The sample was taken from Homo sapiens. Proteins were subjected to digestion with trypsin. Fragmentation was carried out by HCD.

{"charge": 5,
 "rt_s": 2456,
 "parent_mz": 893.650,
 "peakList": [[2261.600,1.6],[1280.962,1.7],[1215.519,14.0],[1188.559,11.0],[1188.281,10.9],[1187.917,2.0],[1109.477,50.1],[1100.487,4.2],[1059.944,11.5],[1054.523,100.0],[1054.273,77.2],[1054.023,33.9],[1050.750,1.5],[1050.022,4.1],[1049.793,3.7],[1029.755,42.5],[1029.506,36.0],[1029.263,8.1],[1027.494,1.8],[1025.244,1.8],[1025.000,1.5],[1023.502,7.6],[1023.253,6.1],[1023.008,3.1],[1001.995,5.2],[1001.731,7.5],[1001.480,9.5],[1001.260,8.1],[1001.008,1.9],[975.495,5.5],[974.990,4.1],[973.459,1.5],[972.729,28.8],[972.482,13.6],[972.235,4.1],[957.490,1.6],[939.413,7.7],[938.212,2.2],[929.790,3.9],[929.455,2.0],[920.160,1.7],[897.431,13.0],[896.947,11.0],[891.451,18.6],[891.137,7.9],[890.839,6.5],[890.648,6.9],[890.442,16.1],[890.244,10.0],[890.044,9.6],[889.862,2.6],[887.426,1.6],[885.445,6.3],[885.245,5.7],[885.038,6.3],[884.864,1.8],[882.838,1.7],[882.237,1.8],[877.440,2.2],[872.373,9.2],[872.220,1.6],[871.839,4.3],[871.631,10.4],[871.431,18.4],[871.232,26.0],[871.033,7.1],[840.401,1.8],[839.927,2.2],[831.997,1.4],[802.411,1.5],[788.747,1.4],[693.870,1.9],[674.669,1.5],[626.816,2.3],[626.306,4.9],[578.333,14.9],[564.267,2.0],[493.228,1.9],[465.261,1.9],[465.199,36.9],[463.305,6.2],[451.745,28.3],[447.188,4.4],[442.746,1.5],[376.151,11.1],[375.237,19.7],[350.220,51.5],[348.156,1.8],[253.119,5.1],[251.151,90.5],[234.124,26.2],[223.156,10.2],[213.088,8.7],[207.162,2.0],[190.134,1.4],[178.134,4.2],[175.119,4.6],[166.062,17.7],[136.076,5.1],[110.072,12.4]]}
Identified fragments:
- y1, 175.119
- y3, 375.237
- y7++, 451.745
- y10++, 626.306
- y22+++, 891.137
- y23+++, 929.455
- y24+++, 972.482
- b2, 251.151
- b3, 350.220
- b4, 463.305
- b5, 578.333
- b7, 802.411
- b16++, 896.947
- b23+++, 885.445
- b31+++, 1187.917
- y7-H2O++, 442.746
- a2, 223.156
- parent-NH3^5, 890.044
- imm. H, 110.072
- imm. Y, 136.076
- parent-NH3^5 isotope, 890.244
- parent-NH3^5 2nd isotope, 890.442
- parent-NH3^5 3rd isotope, 890.648
- y23+++ isotope, 929.790
ID: IHVIDHSGARLGEYEDVSRVEKYTISQEAYDQRQDTVR picked at isotope +1
Confidence in the match: fairly confident, 90%
Modifications: none
Theoretical neutral mass: 4462.1902 Da
Matched intensity: 30%
Taxon: Homo sapiens
Precursor neutral mass: 4463.214 Da (M+1 peak)
Stretches of unproven order: I1-H2, H6-S7, G8-Y14, V17-Y23, T24-E28, A29-D31, Q32-D35, T36-V37